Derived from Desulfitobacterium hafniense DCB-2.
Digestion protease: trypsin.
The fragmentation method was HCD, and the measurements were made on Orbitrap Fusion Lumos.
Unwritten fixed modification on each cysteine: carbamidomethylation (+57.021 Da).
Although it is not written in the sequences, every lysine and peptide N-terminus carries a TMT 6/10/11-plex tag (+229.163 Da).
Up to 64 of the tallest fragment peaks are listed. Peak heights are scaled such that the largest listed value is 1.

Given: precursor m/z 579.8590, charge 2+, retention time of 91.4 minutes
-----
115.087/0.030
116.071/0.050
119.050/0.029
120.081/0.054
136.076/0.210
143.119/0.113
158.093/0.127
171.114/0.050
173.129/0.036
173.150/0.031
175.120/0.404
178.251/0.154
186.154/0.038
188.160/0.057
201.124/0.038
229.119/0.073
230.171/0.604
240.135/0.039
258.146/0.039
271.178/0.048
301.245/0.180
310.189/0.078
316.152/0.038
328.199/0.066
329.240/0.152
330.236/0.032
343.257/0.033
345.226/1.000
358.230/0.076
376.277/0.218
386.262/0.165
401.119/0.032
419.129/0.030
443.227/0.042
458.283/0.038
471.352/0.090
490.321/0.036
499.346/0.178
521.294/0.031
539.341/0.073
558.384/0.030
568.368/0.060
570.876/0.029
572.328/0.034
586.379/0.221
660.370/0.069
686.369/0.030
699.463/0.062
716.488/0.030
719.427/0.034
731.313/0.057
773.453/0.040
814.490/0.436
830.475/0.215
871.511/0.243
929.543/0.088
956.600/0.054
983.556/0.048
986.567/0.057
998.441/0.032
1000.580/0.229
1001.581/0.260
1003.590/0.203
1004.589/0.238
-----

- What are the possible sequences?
  VGISLDGLR
Confidence: secure

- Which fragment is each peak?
  143.119 → GI-CO internal
158.093 → y(1)-NH3
171.114 → GI internal
173.129 → IS-CO internal
175.120 → y(1)
201.124 → IS internal
229.119 → LD internal
230.171 → intact tag
240.135 → GIS-H2O internal
258.146 → GIS internal
271.178 → y(2)-NH3
301.245 → a(1)
316.152 → SLD internal
328.199 → y(3)-NH3
329.240 → b(1)
345.226 → y(3)
386.262 → b(2)
443.227 → y(4)-NH3
471.352 → a(3)
499.346 → b(3)
558.384 → a(4)
568.368 → b(4)-H2O
586.379 → b(4)
660.370 → y(6)
699.463 → b(5)
773.453 → y(7)
814.490 → b(6)
830.475 → y(8)
871.511 → b(7)

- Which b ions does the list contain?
  b1, b2, b3, b4, b5, b6 and b7.

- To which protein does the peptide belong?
  Mycofactocin maturase MftC (Dhaf_3352, B8G2M0), residues 139 to 147.